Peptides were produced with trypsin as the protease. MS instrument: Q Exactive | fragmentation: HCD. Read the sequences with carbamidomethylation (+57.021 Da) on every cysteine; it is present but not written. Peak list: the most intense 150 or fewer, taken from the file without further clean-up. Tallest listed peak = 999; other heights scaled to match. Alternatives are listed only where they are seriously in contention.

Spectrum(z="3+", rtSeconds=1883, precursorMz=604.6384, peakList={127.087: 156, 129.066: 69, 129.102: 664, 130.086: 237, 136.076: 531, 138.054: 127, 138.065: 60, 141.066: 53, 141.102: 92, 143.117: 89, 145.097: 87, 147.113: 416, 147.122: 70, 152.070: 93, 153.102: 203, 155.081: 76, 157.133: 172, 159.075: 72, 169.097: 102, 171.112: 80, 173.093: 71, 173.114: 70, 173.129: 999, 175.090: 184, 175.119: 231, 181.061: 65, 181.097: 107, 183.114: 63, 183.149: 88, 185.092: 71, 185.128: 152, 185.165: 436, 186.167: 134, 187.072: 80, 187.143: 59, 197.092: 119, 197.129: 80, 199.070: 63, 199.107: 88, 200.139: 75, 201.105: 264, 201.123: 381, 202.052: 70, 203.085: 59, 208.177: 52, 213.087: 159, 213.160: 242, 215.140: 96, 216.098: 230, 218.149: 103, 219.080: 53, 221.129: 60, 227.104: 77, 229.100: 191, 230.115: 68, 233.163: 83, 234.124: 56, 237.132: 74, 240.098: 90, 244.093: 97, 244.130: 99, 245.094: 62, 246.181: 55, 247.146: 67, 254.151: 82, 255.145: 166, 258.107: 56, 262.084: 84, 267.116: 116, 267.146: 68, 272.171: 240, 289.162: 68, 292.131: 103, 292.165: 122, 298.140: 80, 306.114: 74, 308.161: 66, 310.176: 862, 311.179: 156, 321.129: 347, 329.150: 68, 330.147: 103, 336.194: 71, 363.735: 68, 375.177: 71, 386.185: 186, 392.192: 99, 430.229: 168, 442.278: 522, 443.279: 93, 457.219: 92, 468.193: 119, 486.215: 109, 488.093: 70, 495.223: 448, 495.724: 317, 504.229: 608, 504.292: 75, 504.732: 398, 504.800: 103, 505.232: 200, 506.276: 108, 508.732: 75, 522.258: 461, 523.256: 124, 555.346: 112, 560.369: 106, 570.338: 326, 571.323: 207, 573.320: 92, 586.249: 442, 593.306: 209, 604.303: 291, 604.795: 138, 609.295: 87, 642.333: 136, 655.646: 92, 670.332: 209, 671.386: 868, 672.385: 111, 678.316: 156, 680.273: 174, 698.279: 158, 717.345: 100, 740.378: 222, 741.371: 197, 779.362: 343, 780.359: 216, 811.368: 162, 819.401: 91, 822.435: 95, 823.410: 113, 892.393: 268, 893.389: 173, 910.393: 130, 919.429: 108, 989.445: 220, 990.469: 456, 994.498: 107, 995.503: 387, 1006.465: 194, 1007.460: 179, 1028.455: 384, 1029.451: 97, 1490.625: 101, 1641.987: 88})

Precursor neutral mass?
By the relation M = (m/z − 1.00728) × 3, M is 1810.893 Da.

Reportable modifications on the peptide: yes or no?
No, there is none to report.

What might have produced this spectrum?
TFHAGGVAGDDITQGLPR (near certain)

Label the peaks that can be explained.
- y1, 175.119
- y2, 272.171
- y4, 442.278
- y5, 570.338
- y6, 671.386
- y6^2+, 336.194
- b3, 386.185
- b4, 457.219
- b7, 670.332
- b8, 741.371
- b11, 1028.455
- b17^2+, 819.401
- y2-NH3, 255.145
- a2, 221.129
- a7, 642.333
- y4 isotope, 443.279
- y6 isotope, 672.385
- b11 isotope, 1029.451

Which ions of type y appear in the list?
y1, y2, y4, y5 and y6.